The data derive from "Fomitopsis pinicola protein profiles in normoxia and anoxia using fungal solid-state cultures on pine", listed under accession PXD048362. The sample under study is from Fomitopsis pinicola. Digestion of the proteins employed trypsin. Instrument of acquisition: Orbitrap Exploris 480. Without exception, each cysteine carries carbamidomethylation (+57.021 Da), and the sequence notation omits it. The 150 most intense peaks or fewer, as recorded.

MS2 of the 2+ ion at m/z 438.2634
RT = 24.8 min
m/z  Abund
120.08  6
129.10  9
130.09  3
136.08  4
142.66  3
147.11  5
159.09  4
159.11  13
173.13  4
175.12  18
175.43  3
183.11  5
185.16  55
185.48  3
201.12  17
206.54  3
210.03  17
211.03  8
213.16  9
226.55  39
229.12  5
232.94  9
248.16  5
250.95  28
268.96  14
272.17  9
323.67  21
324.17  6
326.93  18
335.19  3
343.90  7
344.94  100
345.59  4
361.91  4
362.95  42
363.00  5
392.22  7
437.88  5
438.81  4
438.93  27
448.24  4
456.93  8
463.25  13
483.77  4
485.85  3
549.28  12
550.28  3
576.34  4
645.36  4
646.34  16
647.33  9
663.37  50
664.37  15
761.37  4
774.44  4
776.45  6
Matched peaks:
185.16: a2
663.37: y7
323.67: y7-17(2+)
646.34: y7-17
664.37: y7 M+1
463.25: y5
129.10: y1-18
213.16: b2
647.33: y7-17 M+1
392.22: y4
776.45: y8
324.17: y7-17(2+) M+1
147.11: y1
248.16: y2
645.36: y7-18
335.19: y3
130.09: y1-17
Rank 1: VISLAGSTK - very strong
Chemical formula: C38H70N10O13
Precursor mass error: -0.2 ppm
Intensity explained: 33%
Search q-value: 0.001
Protein: Carnitine O-acetyltransferase, mitochondrial (FOMPIDRAFT_1025351, S8DZF3)
Residues: 235-243
Residues whose order the peaks leave open: S3-L4